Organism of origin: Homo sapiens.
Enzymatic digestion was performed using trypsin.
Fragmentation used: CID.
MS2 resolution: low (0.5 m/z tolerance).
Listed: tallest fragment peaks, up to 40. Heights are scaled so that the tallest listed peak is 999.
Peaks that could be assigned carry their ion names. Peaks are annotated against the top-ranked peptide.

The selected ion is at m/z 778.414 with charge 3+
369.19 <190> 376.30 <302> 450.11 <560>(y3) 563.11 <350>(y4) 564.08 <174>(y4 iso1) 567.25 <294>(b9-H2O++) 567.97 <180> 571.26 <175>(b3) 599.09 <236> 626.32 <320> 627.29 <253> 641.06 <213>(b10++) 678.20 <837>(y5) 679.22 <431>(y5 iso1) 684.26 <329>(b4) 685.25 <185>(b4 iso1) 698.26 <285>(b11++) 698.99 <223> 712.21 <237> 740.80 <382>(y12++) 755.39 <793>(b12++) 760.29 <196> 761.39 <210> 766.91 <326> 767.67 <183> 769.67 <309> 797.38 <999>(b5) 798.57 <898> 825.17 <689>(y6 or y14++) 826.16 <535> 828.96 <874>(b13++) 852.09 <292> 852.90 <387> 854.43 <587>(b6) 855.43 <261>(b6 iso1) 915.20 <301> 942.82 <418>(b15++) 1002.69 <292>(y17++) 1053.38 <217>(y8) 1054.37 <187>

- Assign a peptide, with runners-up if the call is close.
  (tmt)-VLELLGPSLEDLFDLC(cam)DR (confidence 0.99)